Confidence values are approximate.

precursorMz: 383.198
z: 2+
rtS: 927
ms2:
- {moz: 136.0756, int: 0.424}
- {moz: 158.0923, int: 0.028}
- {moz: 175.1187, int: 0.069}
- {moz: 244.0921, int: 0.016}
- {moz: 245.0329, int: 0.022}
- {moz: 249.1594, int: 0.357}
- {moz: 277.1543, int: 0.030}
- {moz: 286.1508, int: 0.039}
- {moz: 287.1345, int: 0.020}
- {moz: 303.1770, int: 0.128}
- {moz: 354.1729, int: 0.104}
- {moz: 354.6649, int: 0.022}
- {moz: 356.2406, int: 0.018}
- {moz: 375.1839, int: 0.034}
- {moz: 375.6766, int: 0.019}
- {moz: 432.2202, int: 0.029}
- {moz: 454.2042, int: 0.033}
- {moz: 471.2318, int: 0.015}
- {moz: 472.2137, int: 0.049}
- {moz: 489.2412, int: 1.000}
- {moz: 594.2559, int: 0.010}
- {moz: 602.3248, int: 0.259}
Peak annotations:
  136.0756 imm Y
  158.0923 y1-17
  175.1187 y1
  244.0921 internal-GEG
  249.1594 a2
  277.1543 b2
  286.1508 y3-17
  303.1770 y3
  432.2202 y4
  471.2318 y5-18
  472.2137 y5-17
  489.2412 y5
  602.3248 y6
Interpretation: YIGEGAR
Match confidence: low, 60%
Alternative assignments: YLGEGAR - low, 40%
Mass alone cannot separate the I and L versions.

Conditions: Biological source: Spironucleus salmonicida. Native anti-HA co-immunoprecipitation from wild-type and HA-CHC transgenic S. salmonicida trophozoites without cross-linking; SDS-PAGE, Instant blue staining, in-gel trypsin digestion; label-free LC-MS/MS on Orbitrap Fusion Lumos; Scaffold spectral-count filtering. The sample: extract: native anti-HA co-immunoprecipitation eluate. Proteins were subjected to digestion with trypsin. The measurements were made on Orbitrap Fusion Lumos.